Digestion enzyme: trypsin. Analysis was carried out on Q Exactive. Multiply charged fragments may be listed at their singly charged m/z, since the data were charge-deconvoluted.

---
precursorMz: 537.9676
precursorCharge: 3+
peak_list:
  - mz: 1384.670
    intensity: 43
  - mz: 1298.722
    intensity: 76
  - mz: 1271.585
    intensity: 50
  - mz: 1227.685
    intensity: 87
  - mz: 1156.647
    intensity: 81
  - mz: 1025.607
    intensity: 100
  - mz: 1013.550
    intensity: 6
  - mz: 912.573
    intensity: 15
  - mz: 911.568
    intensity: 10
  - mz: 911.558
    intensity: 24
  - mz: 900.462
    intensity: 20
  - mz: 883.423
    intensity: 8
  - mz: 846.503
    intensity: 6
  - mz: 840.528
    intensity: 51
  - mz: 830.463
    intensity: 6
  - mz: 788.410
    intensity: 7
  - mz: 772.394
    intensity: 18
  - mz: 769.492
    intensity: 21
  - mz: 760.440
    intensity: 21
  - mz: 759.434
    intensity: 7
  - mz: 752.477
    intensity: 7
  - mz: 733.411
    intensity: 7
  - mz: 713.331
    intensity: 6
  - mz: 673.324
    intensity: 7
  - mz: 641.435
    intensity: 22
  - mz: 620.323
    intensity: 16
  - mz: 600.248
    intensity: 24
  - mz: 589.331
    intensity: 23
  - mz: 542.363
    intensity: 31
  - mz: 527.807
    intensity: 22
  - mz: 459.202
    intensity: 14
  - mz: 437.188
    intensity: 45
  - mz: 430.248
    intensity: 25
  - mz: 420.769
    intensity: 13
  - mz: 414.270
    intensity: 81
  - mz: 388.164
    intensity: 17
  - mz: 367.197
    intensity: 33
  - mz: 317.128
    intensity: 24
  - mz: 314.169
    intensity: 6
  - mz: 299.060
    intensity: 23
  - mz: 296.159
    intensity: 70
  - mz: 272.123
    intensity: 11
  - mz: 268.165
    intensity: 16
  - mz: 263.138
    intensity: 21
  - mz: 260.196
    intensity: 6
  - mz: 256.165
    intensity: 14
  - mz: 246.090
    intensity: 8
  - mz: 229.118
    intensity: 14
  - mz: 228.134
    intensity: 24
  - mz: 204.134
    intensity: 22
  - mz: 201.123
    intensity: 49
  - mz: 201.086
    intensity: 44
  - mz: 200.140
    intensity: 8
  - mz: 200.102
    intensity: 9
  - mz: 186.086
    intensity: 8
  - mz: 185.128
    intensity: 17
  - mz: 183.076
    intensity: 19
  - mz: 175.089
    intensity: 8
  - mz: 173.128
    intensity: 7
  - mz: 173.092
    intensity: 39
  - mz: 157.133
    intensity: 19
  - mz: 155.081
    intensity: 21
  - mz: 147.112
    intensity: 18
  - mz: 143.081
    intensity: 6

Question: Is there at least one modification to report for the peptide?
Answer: No modifications to list.

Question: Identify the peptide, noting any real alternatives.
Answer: EALAAMNAAQVKPLGK
How sure: 0.99

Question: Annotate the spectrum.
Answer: y1 = 147.112 | y2 = 204.134 | y4 = 414.270 | y5 = 542.363 | y6 = 641.435 | y7 = 769.492 | y8 = 840.528 | y8^2+ = 420.769 | y9 = 911.568 | y10 = 1025.607 | y11 = 1156.647 | y12 = 1227.685 | y13 = 1298.722 | b2 = 201.086 | b3 = 314.169 | y15-NH3^2+ = 733.411 | b2-H2O = 183.076 | b3-H2O = 296.159 | b4-H2O = 367.197 | a2 = 173.092 | AA internal = 143.081 | AL-CO internal = 157.133 | AL internal = 185.128 | NA internal = 186.086 | AQ internal = 200.102 | QV-CO internal = 200.140 | QV internal = 228.134 | MN internal = 246.090 | ALA internal = 256.165 | PLG internal = 268.165 | AMN internal = 317.128 | AAMN internal = 388.164